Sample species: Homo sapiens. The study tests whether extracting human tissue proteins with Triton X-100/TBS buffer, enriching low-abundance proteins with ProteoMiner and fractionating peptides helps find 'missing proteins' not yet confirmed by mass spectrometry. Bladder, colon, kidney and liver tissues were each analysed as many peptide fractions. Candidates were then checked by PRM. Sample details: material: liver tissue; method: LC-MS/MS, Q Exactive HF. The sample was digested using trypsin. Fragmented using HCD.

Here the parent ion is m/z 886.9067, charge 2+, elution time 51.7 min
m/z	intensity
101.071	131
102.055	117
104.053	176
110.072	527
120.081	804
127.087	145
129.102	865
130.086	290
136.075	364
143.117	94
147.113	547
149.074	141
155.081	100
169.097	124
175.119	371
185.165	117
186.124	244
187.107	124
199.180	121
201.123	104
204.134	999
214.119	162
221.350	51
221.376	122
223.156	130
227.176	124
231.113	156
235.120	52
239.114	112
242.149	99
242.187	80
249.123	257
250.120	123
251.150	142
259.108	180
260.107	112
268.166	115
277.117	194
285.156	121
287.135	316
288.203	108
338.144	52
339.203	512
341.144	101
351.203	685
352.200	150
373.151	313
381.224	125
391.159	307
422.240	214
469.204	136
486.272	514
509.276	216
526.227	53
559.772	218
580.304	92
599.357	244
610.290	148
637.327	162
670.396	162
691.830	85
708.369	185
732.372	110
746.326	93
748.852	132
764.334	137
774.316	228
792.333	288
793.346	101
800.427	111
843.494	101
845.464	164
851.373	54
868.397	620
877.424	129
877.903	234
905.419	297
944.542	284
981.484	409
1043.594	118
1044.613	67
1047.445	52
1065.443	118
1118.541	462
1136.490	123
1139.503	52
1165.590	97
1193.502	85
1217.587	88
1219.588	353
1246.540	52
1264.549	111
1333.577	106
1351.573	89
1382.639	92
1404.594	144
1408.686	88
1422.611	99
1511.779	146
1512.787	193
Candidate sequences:
1) Q(deam)FNYTHIC(cam)AGASAFGK | secure
Modifications: deamidation on Q1 and carbamidomethylation on C8 | Chemical formula: C79H113N21O24S | Mass error: +0.0 ppm | Matched intensity: 67% | Backbone bonds with an ion: 14 of 15 | Source protein: Electron transfer flavoprotein subunit alpha, mitochondrial (ETFA, P13804) | Residues whose order the peaks leave open: Q1-F2
Peak annotations:
| m/z | ion |
|---|---|
| 102.055 | a1 |
| 110.072 | immonium H |
| 120.081 | immonium F |
| 129.102 | y1-H2O |
| 130.086 | y1-NH3 |
| 136.075 | immonium Y |
| 147.113 | y1 |
| 186.124 | y2-H2O |
| 187.107 | y2-NH3 |
| 204.134 | y2 |
| 223.156 | int(HI-CO) |
| 239.114 | int(TH) |
| 249.123 | a2 |
| 251.150 | int(HI) |
| 259.108 | b2-H2O |
| 277.117 | b2 |
| 287.135 | int(AGAS) |
| 351.203 | y3 |
| 352.200 | int(THI) |
| 373.151 | b3-H2O |
| 391.159 | b3 |
| 422.240 | y4 |
| 509.276 | y5 |
| 526.227 | int(FNYT) |
| 559.772 | y11^2 |
| 580.304 | y6 |
| 610.290 | y12^2 |
| 637.327 | y7 |
| 691.830 | y13^2 |
| 708.369 | y8 |
| 748.852 | y14^2 |
| 764.334 | a6 |
| 774.316 | b6-H2O |
| 792.333 | b6 |
| 851.373 | y9-NH3 |
| 868.397 | y9 |
| 877.424 | a7 |
| 877.903 | p-H2O^2 |
| 905.419 | b7 |
| 981.484 | y10 |
| 1047.445 | b8-H2O |
| 1065.443 | b8 |
| 1118.541 | y11 |
| 1136.490 | b9 |
| 1193.502 | b10 |
| 1219.588 | y12 |
| 1246.540 | b11-H2O |
| 1264.549 | b11 |
| 1333.577 | b12-H2O |
| 1351.573 | b12 |
| 1382.639 | y13 |
| 1404.594 | b13-H2O |
| 1422.611 | b13 |